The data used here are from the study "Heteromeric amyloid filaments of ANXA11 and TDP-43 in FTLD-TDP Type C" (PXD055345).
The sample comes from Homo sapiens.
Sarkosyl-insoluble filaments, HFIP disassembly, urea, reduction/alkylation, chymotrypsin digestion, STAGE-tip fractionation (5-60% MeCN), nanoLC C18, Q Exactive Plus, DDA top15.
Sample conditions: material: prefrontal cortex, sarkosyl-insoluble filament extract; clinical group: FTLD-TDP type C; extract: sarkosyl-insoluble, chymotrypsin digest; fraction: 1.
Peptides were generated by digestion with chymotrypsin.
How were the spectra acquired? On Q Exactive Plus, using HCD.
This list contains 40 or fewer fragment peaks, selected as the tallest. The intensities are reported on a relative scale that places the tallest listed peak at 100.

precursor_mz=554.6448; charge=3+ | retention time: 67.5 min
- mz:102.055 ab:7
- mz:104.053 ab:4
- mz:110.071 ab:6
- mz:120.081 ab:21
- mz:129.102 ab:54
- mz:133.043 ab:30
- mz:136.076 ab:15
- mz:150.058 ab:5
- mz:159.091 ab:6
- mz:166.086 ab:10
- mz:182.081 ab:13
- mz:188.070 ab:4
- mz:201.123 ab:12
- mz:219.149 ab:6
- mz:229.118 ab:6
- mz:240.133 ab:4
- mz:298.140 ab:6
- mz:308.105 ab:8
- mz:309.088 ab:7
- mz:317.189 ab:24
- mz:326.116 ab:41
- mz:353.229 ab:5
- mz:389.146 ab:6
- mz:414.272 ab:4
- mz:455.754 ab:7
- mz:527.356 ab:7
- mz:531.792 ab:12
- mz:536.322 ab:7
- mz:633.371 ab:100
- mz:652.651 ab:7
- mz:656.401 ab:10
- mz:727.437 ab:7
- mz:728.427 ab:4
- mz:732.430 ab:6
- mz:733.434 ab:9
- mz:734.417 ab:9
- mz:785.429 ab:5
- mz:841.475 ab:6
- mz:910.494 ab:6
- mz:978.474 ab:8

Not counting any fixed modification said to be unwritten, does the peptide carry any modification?
Modifications to report: none.

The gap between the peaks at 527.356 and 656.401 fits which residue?
The separation is 129.045, consistent with glutamate (E) at residue mass 129.043.

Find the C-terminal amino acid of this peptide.
Tyrosine, written Y.

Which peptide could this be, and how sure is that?
1. KTALLEANSTPVRVY [confident]

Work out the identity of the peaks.
102.055 imm. E; 136.076 imm. Y; 182.081 y1+; 317.189 y5++; 353.229 int. PVR; 414.272 b4+; 455.754 b9-H2O++; 527.356 b5+; 536.322 y4+; 633.371 y5+; 656.401 b6+; 727.437 b7+; 734.417 y6+; 841.475 b8+; 910.494 b9-H2O+

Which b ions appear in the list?
b4, b5, b6, b7 and b8.

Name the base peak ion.
Peak at m/z 633.371, assigned y5+: the last 5 residues (PVRVY), charge 1+.